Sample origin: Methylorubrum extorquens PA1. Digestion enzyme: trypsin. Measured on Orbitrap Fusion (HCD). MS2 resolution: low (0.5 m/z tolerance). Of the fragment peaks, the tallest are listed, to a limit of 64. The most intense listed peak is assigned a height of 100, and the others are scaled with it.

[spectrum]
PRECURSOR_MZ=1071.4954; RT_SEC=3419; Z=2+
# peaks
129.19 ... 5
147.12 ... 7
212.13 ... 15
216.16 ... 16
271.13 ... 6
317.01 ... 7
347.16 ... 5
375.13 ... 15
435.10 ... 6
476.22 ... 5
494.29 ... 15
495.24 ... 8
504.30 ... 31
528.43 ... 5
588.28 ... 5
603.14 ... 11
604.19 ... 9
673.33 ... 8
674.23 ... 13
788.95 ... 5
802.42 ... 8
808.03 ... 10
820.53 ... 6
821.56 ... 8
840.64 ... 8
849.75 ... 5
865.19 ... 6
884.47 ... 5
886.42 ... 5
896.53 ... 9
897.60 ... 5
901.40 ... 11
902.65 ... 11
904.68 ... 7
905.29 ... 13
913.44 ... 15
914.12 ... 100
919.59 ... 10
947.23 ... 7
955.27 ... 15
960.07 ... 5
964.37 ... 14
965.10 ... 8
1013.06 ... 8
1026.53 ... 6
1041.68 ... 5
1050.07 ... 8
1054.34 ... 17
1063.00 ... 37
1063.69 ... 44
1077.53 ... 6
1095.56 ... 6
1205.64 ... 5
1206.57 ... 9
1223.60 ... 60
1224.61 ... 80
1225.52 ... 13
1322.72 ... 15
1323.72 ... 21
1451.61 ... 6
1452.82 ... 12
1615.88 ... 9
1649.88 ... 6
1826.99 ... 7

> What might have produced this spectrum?
TNTPNYEVPTEMRDFAEK - 0.99

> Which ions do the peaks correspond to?
y1-H2O+ = 129.19, y1+ = 147.12, b2+ = 216.16, y3+ = 347.16, y4-H2O+ = 476.22, y4+ = 494.29, b5+ = 528.43, b6-H2O+ = 673.33, b6-NH3+ = 674.23, b7-H2O+ = 802.42, y13++ = 808.03, b7+ = 820.53, y14++ = 865.19, y7+ = 896.53, y7+ isotope = 897.60, b8-H2O+ = 901.40, y15++ = 913.44, b8+ = 919.59, y16-H2O++ = 955.27, y16++ = 964.37, y10-H2O+ = 1205.64, y10-NH3+ = 1206.57, y10+ = 1223.60, y11+ = 1322.72, y12+ = 1451.61

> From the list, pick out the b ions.
b2, b5, b7 and b8.

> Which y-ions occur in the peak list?
y1, y3, y4, y7, y10, y11, y12, y13, y14, y15 and y16.

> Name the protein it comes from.
Granule-associated 20 kDa protein (gap20, Q8GPL9), residues 2 to 19; the same sequence is also encoded elsewhere (other genes: 1).